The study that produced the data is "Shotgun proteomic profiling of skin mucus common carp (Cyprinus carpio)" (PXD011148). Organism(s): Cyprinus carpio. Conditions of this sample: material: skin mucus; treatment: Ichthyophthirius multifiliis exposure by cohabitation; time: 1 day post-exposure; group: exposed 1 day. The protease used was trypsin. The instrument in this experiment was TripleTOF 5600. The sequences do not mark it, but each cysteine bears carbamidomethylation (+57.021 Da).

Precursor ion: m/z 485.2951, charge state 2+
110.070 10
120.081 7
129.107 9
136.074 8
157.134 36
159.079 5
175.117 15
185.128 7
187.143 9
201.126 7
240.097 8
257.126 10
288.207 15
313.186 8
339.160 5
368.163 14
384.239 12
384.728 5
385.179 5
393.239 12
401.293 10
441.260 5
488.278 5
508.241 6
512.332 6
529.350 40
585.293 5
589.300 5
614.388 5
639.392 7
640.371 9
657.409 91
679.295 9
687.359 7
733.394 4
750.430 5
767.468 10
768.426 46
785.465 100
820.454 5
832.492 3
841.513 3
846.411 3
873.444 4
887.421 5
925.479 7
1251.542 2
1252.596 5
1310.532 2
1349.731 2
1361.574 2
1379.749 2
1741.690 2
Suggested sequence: ALQQQLLR (0.99)
Chemical formula: C42H76N14O12; Error: -1.1 ppm; Share of listed intensity explained: 66%
Matched peaks:
- a2+, 157.134
- y1+, 175.117
- b2+, 185.128
- int QQ, 257.126
- y2+, 288.207
- b3+, 313.186
- y6-NH3++, 384.728
- y6++, 393.239
- y3+, 401.293
- y7-NH3++, 441.260
- y4-NH3+, 512.332
- y4+, 529.350
- y5-NH3+, 640.371
- y5+, 657.409
- y6-NH3+, 768.426
- y6+, 785.465